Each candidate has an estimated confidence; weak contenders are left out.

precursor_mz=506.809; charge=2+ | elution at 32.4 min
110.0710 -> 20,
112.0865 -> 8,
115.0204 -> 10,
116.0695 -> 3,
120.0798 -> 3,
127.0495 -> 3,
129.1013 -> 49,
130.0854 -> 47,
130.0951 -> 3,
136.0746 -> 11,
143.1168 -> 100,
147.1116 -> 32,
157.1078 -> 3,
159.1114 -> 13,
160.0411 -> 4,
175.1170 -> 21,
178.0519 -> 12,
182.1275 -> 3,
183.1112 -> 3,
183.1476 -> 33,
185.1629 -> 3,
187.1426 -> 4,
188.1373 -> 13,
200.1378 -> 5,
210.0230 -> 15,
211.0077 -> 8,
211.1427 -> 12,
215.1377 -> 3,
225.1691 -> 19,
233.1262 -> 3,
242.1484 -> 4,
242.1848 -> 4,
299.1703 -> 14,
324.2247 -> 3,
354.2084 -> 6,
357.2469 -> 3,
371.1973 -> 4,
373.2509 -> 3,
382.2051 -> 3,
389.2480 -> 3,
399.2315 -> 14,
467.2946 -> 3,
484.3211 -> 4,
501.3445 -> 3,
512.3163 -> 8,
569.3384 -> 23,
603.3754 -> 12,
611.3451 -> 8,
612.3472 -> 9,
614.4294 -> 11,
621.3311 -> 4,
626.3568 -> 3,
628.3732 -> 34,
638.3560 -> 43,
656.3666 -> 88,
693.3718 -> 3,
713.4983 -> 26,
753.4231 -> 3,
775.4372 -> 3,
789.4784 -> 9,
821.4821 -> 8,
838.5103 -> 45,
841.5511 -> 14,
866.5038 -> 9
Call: RIELGSPIK, probability 0.99
Calculated mass: 1011.6077 Da
Matched intensity: 47%
Cleavages seen: 6 of 8
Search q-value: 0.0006
Stretches of unproven order: R1-E3
Peaks accounted for:
110.0710 -> 20 unassigned,
112.0865 -> 8 imm R-NH3,
115.0204 -> 10 unassigned,
116.0695 -> 3 unassigned,
120.0798 -> 3 unassigned,
127.0495 -> 3 unassigned,
129.1013 -> 49 y1-H2O,
130.0854 -> 47 y1-NH3,
130.0951 -> 3 unassigned,
136.0746 -> 11 unassigned,
143.1168 -> 100 unassigned,
147.1116 -> 32 y1,
157.1078 -> 3 unassigned,
159.1114 -> 13 unassigned,
160.0411 -> 4 unassigned,
175.1170 -> 21 unassigned,
178.0519 -> 12 unassigned,
182.1275 -> 3 unassigned,
183.1112 -> 3 unassigned,
183.1476 -> 33 unassigned,
185.1629 -> 3 unassigned,
187.1426 -> 4 unassigned,
188.1373 -> 13 unassigned,
200.1378 -> 5 unassigned,
210.0230 -> 15 unassigned,
211.0077 -> 8 unassigned,
211.1427 -> 12 unassigned,
215.1377 -> 3 unassigned,
225.1691 -> 19 unassigned,
233.1262 -> 3 unassigned,
242.1484 -> 4 y5-H2O^2+,
242.1848 -> 4 y2-H2O,
299.1703 -> 14 unassigned,
324.2247 -> 3 unassigned,
354.2084 -> 6 unassigned,
357.2469 -> 3 y3,
371.1973 -> 4 unassigned,
373.2509 -> 3 unassigned,
382.2051 -> 3 b3-NH3,
389.2480 -> 3 unassigned,
399.2315 -> 14 b3,
467.2946 -> 3 unassigned,
484.3211 -> 4 a4,
501.3445 -> 3 unassigned,
512.3163 -> 8 b4,
569.3384 -> 23 b5,
603.3754 -> 12 unassigned,
611.3451 -> 8 unassigned,
612.3472 -> 9 unassigned,
614.4294 -> 11 unassigned,
621.3311 -> 4 unassigned,
626.3568 -> 3 unassigned,
628.3732 -> 34 a6,
638.3560 -> 43 b6-H2O,
656.3666 -> 88 b6,
693.3718 -> 3 unassigned,
713.4983 -> 26 unassigned,
753.4231 -> 3 b7,
775.4372 -> 3 unassigned,
789.4784 -> 9 unassigned,
821.4821 -> 8 unassigned,
838.5103 -> 45 a8,
841.5511 -> 14 unassigned,
866.5038 -> 9 b8

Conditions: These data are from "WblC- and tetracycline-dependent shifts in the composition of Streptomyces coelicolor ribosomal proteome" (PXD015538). Organism: Streptomyces coelicolor A3(2). Sample conditions: strain: A3(2); material: 70S ribosome fraction; genotype: wild type; treatment: untreated. The digestion used trypsin. Instrument and fragmentation method: Q Exactive, HCD.